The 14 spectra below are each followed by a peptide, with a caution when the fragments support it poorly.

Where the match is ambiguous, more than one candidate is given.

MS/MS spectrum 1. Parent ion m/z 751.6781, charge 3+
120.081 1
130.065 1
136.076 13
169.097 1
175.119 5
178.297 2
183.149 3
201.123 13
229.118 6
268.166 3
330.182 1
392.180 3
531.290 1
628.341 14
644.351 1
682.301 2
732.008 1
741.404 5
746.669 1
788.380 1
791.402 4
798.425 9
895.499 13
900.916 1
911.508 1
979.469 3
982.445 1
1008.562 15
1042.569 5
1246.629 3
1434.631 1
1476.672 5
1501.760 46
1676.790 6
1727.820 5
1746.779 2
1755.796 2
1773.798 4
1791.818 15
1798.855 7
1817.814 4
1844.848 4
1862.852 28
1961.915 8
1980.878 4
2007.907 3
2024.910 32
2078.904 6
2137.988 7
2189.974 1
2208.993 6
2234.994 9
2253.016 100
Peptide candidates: unidentified

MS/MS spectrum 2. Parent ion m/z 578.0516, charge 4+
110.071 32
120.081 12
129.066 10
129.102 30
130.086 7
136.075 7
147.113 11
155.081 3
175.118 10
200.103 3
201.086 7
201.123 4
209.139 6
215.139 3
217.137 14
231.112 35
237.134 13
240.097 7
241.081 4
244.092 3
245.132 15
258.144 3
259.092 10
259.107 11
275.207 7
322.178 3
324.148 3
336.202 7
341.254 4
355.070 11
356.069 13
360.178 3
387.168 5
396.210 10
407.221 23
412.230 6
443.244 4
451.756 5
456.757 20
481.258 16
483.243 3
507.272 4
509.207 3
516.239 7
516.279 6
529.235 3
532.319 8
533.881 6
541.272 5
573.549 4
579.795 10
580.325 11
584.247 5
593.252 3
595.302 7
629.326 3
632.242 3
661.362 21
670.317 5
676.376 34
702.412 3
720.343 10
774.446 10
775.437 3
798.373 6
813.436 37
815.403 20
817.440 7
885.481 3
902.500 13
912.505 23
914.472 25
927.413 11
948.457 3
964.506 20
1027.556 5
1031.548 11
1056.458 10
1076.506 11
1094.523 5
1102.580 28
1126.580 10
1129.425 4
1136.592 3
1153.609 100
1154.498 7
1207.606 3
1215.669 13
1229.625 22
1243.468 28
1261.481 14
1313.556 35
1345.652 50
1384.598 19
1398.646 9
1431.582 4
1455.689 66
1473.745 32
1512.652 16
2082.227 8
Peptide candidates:
1) QKH(cam)SQAVEELAEQLEQTKR, 0.45
2) QK(cam)HSQAVEELAEQLEQTKR, 0.25
3) other, 0.30
The site of the modification is ambiguous.
Annotation, taking the likeliest candidate: imm(H) 110.07, b2-H2O++ 120.08, y1+ 175.12, y5-H2O++ 322.18, y7-NH3++ 443.24, y7++ 451.76, b8++ 483.24, y8-H2O++ 507.27, y8++ 516.28, y4+ 532.32, precursor-H2O++++ 573.55, b10-H2O++ 595.30, y5+ 661.36, b6-NH3+ 720.34, y6+ 774.45, y7-NH3+ 885.48, y7+ 902.50, b8-NH3+ 948.46, y8+ 1031.55, b9-H2O+ 1076.51, b9+ 1094.52, y9+ 1102.58, b10+ 1207.61, y10+ 1215.67, y12+ 1473.75

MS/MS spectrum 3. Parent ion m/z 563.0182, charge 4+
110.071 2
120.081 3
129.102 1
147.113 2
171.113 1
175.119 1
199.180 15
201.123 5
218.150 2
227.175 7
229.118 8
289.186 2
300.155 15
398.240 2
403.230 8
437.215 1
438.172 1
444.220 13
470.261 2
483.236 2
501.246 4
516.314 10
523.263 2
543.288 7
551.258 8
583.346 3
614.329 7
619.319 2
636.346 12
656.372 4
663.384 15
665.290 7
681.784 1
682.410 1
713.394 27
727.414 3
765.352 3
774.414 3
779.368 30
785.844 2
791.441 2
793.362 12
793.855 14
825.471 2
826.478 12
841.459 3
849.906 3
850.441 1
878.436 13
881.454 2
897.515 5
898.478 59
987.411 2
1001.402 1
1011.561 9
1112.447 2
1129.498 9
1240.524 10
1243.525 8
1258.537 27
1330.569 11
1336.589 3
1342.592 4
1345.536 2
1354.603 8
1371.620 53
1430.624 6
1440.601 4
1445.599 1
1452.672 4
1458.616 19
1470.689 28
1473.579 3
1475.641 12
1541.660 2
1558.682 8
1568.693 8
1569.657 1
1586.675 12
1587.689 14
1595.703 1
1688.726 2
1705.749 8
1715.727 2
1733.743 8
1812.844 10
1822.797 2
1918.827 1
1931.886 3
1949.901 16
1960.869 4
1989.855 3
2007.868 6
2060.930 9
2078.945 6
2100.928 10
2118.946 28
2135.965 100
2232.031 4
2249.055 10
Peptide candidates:
1) LGEHNIDVLEGNEQFINAAK + a calcium ion in place of two protons (+37.947 Da) (site open), 0.90
Annotation: imm(H) 110.07, imm(F) 120.08, y1-H2O+ 129.10, y1+ 147.11, b2+ 171.11, y2-NH3+ 201.12, y2+ 218.15, int ID 229.12, y3+ 289.19, b3+ 300.16, y4+ 403.23, b4+ 437.22, int GEHN 438.17, y5+ 516.31, a5+ 523.26, b5+ 551.26, y6+ 663.38, y7-NH3+ 774.41, b7+ 779.37, y7+ 791.44, y14++ 793.36, y15++ 849.91, a8+ 850.44, b8+ 878.44, y10+ 1129.50, y11-H2O+ 1240.52, y11+ 1258.54, y12-NH3+ 1354.60, y12+ 1371.62, a13+ 1430.62, b13-H2O+ 1440.60, y13-H2O+ 1452.67, b13+ 1458.62, y13+ 1470.69, a14+ 1558.68, b14-NH3+ 1569.66, b14+ 1586.68, b14+ iso1 1587.69, a15+ 1705.75, b15-H2O+ 1715.73, b15+ 1733.74, y16+ 1812.84, y17-H2O+ 1931.89, y17+ 1949.90, b17+ 1960.87, y18-H2O+ 2060.93, y18+ 2078.95, y19-NH3+ 2118.95, y19+ 2135.97, precursor+ 2249.06

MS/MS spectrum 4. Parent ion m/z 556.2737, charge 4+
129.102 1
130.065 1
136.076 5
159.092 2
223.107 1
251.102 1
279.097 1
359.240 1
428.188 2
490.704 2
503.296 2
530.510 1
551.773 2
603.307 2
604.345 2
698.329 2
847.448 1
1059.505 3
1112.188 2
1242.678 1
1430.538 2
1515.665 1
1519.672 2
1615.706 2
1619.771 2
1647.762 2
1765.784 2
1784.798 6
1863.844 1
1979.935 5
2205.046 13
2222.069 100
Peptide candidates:
1) NKLNDLEDALQQAKEDLAR with a calcium ion in place of two protons (+37.947 Da) (unlocalised), 0.40
2) other, 0.60
Annotation: y3+ 359.24, b8++ 490.70, precursor-H2O++++ 551.77, y5+ 603.31, y12++ 698.33, y11+ 1242.68, b14+ 1619.77, b16+ 1863.84, y17+ 1979.94, precursor+ 2222.07

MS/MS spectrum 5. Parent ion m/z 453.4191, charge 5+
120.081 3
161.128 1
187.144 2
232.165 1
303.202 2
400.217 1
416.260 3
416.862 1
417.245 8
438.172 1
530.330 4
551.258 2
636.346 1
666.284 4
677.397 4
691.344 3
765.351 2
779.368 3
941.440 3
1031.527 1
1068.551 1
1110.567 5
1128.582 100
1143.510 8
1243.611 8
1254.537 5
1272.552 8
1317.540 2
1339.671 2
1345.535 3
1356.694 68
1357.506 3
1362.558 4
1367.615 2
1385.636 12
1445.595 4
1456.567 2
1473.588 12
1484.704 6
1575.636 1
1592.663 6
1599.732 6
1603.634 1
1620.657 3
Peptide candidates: unidentified

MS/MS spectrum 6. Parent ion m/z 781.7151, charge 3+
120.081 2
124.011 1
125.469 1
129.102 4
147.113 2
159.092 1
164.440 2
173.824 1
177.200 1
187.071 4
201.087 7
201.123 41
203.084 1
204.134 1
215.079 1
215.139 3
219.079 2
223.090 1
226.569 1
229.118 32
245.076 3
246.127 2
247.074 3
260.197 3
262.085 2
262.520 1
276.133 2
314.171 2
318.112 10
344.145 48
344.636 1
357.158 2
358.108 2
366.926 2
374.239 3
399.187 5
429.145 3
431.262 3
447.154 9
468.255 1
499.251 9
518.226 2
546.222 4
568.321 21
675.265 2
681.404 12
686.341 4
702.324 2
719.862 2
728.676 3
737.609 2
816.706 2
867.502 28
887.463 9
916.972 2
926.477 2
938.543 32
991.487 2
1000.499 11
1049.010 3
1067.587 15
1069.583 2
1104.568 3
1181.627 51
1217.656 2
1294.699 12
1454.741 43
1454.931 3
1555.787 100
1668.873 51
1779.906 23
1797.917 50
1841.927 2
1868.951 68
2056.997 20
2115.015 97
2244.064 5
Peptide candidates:
1) VEDMAELTC(cam)LNEASVLH(cam)NLK, 0.75
2) other, 0.25
Annotation: y1-H2O+ 129.10, y1+ 147.11, int AE 201.09, a2+ 201.12, int MA 203.08, int LT 215.14, int DM-CO 219.08, b2+ 229.12, int ED 245.08, int DM 247.07, y2+ 260.20, int TC(cam) 262.09, int AEL 314.17, int DMA 318.11, b3+ 344.15, y3+ 374.24, int EDMA 447.15, a5+ 518.23, b5+ 546.22, y4+ 568.32, b6+ 675.27, y5+ 681.40, y7+ 867.50, y8+ 938.54, y17-H2O++ 991.49, y17++ 1000.50, y18-H2O++ 1049.01, y9+ 1067.59, y10+ 1181.63, y11+ 1294.70, y12+ 1454.74, y13+ 1555.79, y14+ 1668.87, y15-H2O+ 1779.91, y15+ 1797.92, y16+ 1868.95, y18+ 2115.02, y19+ 2244.06

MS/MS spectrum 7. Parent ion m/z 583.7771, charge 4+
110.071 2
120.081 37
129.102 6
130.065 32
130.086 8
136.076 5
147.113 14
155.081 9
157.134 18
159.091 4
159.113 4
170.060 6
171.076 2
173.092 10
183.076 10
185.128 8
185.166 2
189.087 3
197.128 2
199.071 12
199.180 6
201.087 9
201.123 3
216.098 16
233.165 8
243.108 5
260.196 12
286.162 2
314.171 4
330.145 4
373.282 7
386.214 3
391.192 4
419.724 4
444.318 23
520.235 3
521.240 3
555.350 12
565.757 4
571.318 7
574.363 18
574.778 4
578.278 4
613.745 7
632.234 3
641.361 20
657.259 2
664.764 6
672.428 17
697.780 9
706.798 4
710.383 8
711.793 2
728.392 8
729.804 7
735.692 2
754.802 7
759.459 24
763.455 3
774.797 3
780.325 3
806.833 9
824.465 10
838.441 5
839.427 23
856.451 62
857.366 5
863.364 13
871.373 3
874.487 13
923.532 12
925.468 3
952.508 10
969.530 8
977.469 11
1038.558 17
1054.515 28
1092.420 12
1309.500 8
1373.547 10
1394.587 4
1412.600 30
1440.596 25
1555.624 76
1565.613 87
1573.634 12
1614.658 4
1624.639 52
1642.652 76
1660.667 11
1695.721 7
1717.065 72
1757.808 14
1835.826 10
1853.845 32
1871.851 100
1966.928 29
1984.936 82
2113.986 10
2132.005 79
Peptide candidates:
1) EAFLNTEDKGDSLDSVEALIK plus a calcium ion in place of two protons (+37.947 Da), site not determined, 0.90
Annotation: imm(F) 120.08, y1-H2O+ 129.10, y1-NH3+ 130.09, y1+ 147.11, int AL-CO 157.13, a2+ 173.09, b2-H2O+ 183.08, int AL 185.13, b2+ 201.09, int SL 201.12, int NT 216.10, y2+ 260.20, int EAL 314.17, b3-H2O+ 330.15, y3+ 373.28, y4+ 444.32, y5-H2O+ 555.35, y6+ 672.43, b13++ 729.80, y7+ 759.46, b16-H2O++ 871.37, y8+ 874.49, b13-H2O+ 1440.60, b14-H2O+ 1555.62, b14+ 1573.63, b15-H2O+ 1642.65, b15+ 1660.67, y16+ 1757.81, y17-H2O+ 1853.85, y17+ 1871.85, y18-H2O+ 1966.93, y18+ 1984.94, y19-H2O+ 2113.99, y19+ 2132.01

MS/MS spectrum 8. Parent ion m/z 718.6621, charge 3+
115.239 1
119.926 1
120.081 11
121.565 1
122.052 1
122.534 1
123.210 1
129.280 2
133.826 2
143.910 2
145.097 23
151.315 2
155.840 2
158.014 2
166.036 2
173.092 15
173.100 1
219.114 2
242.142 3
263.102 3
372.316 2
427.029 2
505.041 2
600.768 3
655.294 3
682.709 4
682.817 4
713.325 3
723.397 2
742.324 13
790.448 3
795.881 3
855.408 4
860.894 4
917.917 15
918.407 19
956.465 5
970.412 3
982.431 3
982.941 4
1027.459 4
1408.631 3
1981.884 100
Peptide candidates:
1) TAFDEAIAELDTLSEESYK plus a sodium ion in place of a proton (+21.982 Da), site not determined, 0.40
2) other, 0.60
Annotation: imm(F) 120.08, a2+ 145.10, b2+ 173.09, int AF 219.11, int FD 263.10, y5+ 655.29, y6+ 742.32, y14++ 795.88, y7+ 855.41, y16++ 917.92, y8+ 956.47, b9+ 970.41, y17-H2O++ 982.43, y17-NH3++ 982.94, y17+ 1981.88

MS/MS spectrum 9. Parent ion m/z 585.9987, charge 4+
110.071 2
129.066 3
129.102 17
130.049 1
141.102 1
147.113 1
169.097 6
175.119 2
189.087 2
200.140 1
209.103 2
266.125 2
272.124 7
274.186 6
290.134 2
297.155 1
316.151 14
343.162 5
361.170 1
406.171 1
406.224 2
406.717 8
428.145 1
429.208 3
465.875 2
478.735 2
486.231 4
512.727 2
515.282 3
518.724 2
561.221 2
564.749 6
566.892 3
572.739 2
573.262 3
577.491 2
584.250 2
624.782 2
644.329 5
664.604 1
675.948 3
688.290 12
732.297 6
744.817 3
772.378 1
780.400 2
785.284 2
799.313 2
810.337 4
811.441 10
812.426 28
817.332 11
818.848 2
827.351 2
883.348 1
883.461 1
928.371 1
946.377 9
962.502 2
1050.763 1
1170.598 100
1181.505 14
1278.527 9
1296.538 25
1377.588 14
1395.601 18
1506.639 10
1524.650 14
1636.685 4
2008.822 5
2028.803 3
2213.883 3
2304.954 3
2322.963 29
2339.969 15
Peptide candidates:
1) KGAGDGSDEEVDGKADGAEAKPAE plus a calcium ion in place of two protons (+37.947 Da), site not determined, 0.90
Annotation: y1-H2O+ 130.05, b2-NH3+ 169.10, int VDG 272.12, b4-NH3+ 297.16, y3+ 316.15, b5+ 429.21, y14+++ 465.88, b6+ 486.23, y5+ 515.28, b7+ 573.26, y6+ 644.33, b21+++ 675.95, b8+ 688.29, y8+ 772.38, b9-H2O+ 799.31, b9+ 817.33, y16++ 827.35, y18++ 928.37, b10+ 946.38, y12+ 1181.51, y13-H2O+ 1278.53, y13+ 1296.54, y14-H2O+ 1377.59, y14+ 1395.60, y15-H2O+ 1506.64, y15+ 1524.65, b21-NH3+ 2008.82

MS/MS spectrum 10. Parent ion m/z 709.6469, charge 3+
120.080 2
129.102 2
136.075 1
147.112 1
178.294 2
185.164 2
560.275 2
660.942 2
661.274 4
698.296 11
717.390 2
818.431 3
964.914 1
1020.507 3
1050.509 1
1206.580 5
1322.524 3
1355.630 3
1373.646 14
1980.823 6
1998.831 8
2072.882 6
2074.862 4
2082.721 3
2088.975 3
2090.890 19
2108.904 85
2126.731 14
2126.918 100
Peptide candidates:
1) QAQQERDELADEIANSSGK with a calcium ion in place of two protons (+37.947 Da) (unlocalised), 0.40
2) other, 0.60
Annotation: y1-H2O+ 129.10, y1+ 147.11, b11+ 1322.52, b18+ 1980.82, y18+ 1998.83, precursor+ 2126.92

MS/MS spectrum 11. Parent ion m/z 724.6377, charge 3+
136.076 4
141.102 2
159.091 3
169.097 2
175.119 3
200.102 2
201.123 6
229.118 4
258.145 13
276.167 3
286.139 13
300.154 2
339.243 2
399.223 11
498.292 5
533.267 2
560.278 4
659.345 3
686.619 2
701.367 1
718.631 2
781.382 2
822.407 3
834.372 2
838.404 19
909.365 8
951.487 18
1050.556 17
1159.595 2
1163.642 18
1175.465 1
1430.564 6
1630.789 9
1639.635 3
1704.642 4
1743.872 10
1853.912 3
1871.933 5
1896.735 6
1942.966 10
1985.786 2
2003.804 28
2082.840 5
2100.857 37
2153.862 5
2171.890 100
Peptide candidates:
1) APWIEQEGPEYWDQETR with a calcium ion in place of two protons (+37.947 Da) (unlocalised), 0.90
Annotation: imm(Y) 136.08, a2+ 141.10, imm(W) 159.09, b2+ 169.10, y1+ 175.12, y2+ 276.17, y4+ 533.27, precursor-H2O+++ 718.63, y6+ 834.37, y14++ 909.37, b10+ 1175.47, b13+ 1639.64, y13+ 1704.64, b15+ 1896.74, y15-H2O+ 1985.79, y15+ 2003.80, y16-H2O+ 2082.84, y16+ 2100.86, precursor+ 2171.89

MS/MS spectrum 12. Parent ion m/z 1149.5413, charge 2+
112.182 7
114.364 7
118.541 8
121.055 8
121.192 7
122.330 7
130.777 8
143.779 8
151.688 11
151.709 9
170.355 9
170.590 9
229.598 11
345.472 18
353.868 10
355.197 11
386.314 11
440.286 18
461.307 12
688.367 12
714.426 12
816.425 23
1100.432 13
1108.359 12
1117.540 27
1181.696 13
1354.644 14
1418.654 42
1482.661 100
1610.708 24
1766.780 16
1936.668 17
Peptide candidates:
1) IPSAVGYQPTLATDM(diox)GTMQER, 0.25
2) IPSAVGYQPTLATDMGTM(diox)QER, 0.15
3) other, 0.60
The site of the modification is ambiguous.
Annotation, taking the likeliest candidate: int PSAV 355.20, b7+ 688.37, b8+ 816.43, y9+ 1100.43, y13+ 1482.66, y14+ 1610.71

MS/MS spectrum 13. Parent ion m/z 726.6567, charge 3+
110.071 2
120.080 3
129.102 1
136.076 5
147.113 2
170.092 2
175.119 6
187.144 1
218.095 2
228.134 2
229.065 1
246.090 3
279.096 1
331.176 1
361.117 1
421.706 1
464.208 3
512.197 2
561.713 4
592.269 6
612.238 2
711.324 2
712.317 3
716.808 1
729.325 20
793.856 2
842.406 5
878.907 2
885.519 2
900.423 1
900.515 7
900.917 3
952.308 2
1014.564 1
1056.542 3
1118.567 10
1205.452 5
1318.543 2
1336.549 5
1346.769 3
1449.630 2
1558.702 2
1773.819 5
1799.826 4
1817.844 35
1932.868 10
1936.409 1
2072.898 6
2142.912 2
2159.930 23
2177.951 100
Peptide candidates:
1) NMDPLNDNVATLLHQSSDR with a calcium ion in place of two protons (+37.947 Da); the site is not settled, 0.90
Annotation: imm(H) 110.07, y1+ 175.12, a2+ 218.10, b2-NH3+ 229.07, b2+ 246.09, b3+ 361.12, y7++ 421.71, y4+ 464.21, y5+ 592.27, y6+ 729.33, b14++ 793.86, y7+ 842.41, y16-H2O++ 900.42, y16-NH3++ 900.92, b8+ 952.31, y9+ 1056.54, b11-H2O+ 1205.45, b12-H2O+ 1318.54, b12+ 1336.55, b13+ 1449.63, y16-H2O+ 1799.83, y16+ 1817.84, y17+ 1932.87, precursor+ 2177.95

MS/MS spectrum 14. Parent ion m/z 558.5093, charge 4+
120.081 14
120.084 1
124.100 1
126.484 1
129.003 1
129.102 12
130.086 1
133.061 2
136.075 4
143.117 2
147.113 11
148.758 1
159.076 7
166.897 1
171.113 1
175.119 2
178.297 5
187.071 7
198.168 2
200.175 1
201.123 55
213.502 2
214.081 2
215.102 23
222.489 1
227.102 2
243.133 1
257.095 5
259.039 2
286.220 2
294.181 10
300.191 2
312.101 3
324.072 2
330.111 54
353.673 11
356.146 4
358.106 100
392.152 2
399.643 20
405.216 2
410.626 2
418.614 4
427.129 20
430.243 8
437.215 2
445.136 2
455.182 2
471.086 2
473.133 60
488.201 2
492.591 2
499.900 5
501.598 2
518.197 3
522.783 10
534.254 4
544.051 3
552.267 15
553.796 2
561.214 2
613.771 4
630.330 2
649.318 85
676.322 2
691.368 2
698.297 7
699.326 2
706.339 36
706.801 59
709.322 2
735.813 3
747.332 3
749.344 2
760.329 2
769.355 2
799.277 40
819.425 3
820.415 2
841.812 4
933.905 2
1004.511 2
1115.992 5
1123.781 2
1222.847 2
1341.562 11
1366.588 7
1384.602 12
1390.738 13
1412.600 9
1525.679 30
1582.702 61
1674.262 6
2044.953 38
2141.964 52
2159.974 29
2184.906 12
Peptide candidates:
1) AS(fo)FNHFDKDHGGALGPEEFK, 0.35
2) ASFNHFDK(fo)DHGGALGPEEFK, 0.35
3) (fo)-ASFNHFDKDHGGALGPEEFK, 0.15
4) other, 0.15
The site of the modification is ambiguous.
Annotation, taking the likeliest candidate: imm(F) 120.08, y1-H2O+ 129.10, y1-NH3+ 130.09, int LG-CO 143.12, y1+ 147.11, a2+ 159.08, int LG 171.11, b2+ 187.07, int PE 227.10, y2+ 294.18, y6++ 353.67, int PEE 356.15, y3-H2O+ 405.22, y4-H2O+ 534.25, y4+ 552.27, y5+ 649.32, y6+ 706.34, b13++ 706.80, y7+ 819.43, y10+ 1004.51, b12+ 1341.56, a13+ 1384.60, b13+ 1412.60, b14+ 1525.68, b15+ 1582.70, y18+ 2044.95, y19-H2O+ 2141.96, y19+ 2159.97

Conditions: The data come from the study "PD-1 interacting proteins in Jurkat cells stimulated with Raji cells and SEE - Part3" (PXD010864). Source organism: Homo sapiens. Affinity purification-mass spectrometry of Twin-Strep-tagged PD-1 expressed in Jurkat T cells to define the PD-1 interactome after contact with Raji B cells, with or without PD-L1 and the superantigen SEE. Cells were lysed before or 2 and 5 min after contact, with untagged PD-1 Jurkat cells as specificity controls, in three biological replicates. The runs here are peak lists from data-dependent runs used for spectral library building. Peptides were produced with trypsin as the protease. Instrument used: Orbitrap Fusion Lumos. Fragment m/z values are singly charged equivalents where a charge could be assigned, and as recorded otherwise.